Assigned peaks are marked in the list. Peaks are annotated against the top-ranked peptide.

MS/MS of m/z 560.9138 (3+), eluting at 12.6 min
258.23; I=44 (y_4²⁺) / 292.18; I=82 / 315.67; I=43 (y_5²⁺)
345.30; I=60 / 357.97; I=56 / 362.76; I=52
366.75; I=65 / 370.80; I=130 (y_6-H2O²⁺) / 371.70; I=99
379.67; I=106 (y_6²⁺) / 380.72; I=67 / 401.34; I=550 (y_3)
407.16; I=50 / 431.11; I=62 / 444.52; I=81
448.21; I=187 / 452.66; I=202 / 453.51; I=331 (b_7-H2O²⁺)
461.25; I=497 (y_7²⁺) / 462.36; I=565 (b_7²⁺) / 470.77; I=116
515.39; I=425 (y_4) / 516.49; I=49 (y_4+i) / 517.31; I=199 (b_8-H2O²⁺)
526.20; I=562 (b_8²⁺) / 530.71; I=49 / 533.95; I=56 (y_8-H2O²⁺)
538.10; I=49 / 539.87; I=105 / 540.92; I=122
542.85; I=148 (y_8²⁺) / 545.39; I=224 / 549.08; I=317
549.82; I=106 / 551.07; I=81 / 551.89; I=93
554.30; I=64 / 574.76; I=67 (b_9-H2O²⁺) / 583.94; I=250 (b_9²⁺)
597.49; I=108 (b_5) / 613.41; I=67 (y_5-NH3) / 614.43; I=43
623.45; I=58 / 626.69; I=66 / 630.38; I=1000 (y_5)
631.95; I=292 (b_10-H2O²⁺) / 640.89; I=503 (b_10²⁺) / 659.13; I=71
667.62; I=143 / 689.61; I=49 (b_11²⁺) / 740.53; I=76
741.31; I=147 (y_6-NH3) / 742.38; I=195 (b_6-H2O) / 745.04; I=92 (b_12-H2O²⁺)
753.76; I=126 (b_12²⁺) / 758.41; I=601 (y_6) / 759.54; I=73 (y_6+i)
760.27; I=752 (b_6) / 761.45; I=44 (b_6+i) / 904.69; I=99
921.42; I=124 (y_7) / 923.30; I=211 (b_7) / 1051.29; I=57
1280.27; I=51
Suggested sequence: THQETYYQDNPER
Certainty: very strong, 99%
Modified residues: none
Monoisotopic mass: 1679.7176 Da
Precursor mass error: +1.2 ppm
Backbone bonds with an ion: 8 of 12
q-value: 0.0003
Organism: Acetobacterium wieringae
Residues the ladder does not order: T1-T5

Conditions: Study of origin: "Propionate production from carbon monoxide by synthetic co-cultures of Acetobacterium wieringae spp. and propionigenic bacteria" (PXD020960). The study's record names Acetobacterium wieringae and Anaerotignum neopropionicum DSM 3847. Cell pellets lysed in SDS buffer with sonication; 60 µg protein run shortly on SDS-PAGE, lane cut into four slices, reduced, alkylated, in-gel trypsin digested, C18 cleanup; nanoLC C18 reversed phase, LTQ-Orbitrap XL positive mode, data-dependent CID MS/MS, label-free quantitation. Recorded for this sample: strain: Acetobacterium wieringae strain JM + Anaerotignum neopropionicum DSM 3847; material: cell pellet; treatment: carbon monoxide with 20 mM acetate; medium: basal medium with 1 mM formate, 0.1 g/L yeast extract, 20 mM acetate, CO/N2/CO2 (50:30:20) headspace; time: day 4; extract: SDS lysate, in-gel trypsin digest; fraction: gel slice 1. Protease: trypsin. Ions fragmented via CID. Fragments were measured at unit resolution, so match them within 0.5 m/z.